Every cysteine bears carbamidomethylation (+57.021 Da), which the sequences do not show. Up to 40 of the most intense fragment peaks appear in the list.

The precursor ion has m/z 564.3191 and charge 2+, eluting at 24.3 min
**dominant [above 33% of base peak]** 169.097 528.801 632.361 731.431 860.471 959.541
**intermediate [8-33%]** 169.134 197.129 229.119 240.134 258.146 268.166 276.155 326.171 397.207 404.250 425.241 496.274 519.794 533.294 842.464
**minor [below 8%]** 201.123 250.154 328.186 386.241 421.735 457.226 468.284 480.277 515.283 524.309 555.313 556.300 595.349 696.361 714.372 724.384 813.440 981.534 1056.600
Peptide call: APVEVVEKEK
Certainty: 99%
Modified residues: none
Calculated mass: 1126.6234 Da
Species: Aquifex aeolicus
Annotated peaks: [(169.10, "b2"), (169.13, "internal PV-CO"), (197.13, "internal PV"), (201.12, "internal VE-CO"), (229.12, "internal VE"), (250.15, "b3-H2O"), (258.15, "y2-H2O"), (268.17, "b3"), (276.16, "y2"), (326.17, "internal PVE"), (328.19, "internal VEV"), (386.24, "y3-H2O"), (397.21, "b4"), (404.25, "y3"), (421.74, "y7-H2O++"), (425.24, "internal PVEV"), (468.28, "a5"), (480.28, "y8++"), (496.27, "b5"), (515.28, "y4-H2O"), (519.79, "y9-H2O++"), (524.31, "internal PVEVV"), (528.80, "y9++"), (533.29, "y4"), (555.31, "prec-H2O++"), (595.35, "b6"), (632.36, "y5"), (724.38, "b7"), (731.43, "y6"), (842.46, "y7-H2O"), (860.47, "y7"), (959.54, "y8"), (981.53, "b9"), (1056.60, "y9")]

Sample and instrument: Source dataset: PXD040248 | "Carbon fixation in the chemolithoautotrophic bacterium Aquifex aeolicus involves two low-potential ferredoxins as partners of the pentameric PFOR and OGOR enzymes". Sample species: Aquifex aeolicus. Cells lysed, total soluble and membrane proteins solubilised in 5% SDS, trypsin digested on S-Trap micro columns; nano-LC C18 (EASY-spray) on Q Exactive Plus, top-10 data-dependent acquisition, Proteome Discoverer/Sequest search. Proteins were cut into peptides with trypsin. Fragmentation mode: HCD.